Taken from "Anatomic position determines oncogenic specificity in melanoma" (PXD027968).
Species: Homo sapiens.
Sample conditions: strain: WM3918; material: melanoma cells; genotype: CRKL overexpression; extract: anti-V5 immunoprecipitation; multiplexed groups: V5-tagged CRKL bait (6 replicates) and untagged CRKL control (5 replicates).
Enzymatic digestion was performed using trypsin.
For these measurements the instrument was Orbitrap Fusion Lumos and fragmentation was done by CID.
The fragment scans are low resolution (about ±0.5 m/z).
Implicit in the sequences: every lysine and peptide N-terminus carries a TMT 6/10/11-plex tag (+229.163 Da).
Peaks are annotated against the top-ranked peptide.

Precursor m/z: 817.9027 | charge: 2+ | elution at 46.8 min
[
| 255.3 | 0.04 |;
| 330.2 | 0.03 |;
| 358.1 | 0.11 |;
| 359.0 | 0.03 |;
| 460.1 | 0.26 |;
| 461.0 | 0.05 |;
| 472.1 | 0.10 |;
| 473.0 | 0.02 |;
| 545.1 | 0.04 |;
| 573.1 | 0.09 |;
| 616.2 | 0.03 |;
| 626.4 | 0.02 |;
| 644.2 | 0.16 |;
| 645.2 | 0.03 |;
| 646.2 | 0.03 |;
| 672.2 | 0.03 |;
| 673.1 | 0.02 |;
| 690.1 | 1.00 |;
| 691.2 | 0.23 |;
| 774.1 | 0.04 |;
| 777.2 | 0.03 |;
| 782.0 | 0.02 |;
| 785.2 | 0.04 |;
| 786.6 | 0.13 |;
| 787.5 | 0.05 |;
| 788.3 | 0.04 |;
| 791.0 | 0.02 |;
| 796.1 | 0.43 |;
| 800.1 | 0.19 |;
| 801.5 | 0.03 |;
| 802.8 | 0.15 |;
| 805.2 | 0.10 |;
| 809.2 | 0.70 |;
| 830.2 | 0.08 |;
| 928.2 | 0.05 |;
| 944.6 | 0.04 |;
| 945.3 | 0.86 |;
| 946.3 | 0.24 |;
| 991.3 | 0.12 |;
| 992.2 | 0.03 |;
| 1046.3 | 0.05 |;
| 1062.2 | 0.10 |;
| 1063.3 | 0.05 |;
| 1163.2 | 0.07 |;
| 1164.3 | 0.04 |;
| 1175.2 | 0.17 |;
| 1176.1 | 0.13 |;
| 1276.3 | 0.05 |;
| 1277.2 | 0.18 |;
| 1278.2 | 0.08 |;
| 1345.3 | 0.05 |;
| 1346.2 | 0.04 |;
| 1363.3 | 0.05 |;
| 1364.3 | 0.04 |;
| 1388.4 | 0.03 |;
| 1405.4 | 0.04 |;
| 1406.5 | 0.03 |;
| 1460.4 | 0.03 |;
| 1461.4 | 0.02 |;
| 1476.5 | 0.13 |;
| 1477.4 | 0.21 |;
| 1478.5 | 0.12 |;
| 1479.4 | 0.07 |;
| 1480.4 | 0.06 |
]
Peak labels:
- y_3 +SPR, 359.0
- y_4 +T, 460.1
- y_6 +TE, 690.1
- y_7 +D, 805.2
- y_8 +W, 991.3
- y_9 +A, 1062.2
- y_11 +NT, 1277.2
- b_1 +Q, 358.1
- b_2 +N, 472.1
- b_3 +T, 573.1
- b_4 +A, 644.2
- b_5 +W, 830.2
- b_6 +D, 945.3
- b_7 +T, 1046.3
- b_10 +ETS, 1363.3
- y_6-H2O, 672.2
- b_6-NH3, 928.2
- a_1, 330.2
- a_3, 545.1
- a_4, 616.2
- prec-H2O^2, 809.2
- y_4 iso1, 461.0
- b_2 iso1, 473.0
- b_4 iso1, 645.2
- y_6 iso1, 691.2
- b_6 iso1, 946.3
- y_8 iso1, 992.2
- y_9 iso1, 1063.3
- y_11 iso1, 1278.2
- b_10 iso1, 1364.3
Interpretation: QNTAWDTETSPR
P(correct): 99%
Mods: only the fixed ones; Formula: C66[13C]4H108N19[15N]O25; Precursor error: +0.6 ppm; Protein: Trinucleotide repeat-containing gene 6A protein (TNRC6A, Q8NDV7); Residues: 730-741; Species: Homo sapiens; Residues the ladder does not order: P11-R12